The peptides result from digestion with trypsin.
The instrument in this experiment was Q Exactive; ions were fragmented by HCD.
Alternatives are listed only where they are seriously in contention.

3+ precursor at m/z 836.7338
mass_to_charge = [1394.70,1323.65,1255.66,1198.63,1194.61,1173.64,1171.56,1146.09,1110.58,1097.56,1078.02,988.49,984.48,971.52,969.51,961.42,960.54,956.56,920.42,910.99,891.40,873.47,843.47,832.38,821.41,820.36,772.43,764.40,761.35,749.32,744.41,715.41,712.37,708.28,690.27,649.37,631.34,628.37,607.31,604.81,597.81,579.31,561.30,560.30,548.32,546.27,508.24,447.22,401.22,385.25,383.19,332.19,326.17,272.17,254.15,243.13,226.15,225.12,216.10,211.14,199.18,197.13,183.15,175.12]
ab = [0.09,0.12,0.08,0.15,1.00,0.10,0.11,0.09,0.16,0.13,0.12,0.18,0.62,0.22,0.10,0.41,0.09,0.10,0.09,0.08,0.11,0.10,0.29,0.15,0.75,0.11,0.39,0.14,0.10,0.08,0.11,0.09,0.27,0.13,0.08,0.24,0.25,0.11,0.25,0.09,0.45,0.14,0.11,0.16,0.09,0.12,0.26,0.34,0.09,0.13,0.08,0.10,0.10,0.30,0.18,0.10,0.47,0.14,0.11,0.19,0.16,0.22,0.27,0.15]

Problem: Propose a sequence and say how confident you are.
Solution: (-17.03)-QLEPGVFSGSEAEPLYGDTYLPR
P(correct): 99%

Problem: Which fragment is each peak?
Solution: 175.12 (y1), 183.15 (internal PL-CO), 197.13 (a2), 211.14 (internal PL), 225.12 (b2), 243.13 (internal LE), 254.15 (internal PGV), 272.17 (y2), 326.17 (a3), 383.19 (internal EPGV), 385.25 (y3), 401.22 (internal PGVF), 508.24 (b5), 548.32 (y4), 597.81 (y10++), 607.31 (b6), 649.37 (y5), 764.40 (y6), 821.41 (y7), 984.48 (y8), 1078.02 (y20++), 1097.56 (y9), 1194.61 (y10), 1323.65 (y11), 1394.70 (y12)

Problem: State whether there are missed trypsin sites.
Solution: Missed cleavages: none.

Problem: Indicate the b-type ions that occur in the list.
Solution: b2, b5 and b6.

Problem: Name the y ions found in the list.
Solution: y1, y2, y3, y4, y5, y6, y7, y8, y9, y10, y11, y12 and y20.

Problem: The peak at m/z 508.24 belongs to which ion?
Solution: That peak, m/z 508.24, is b5: the first 5 residues (QLEPG), charge 1+.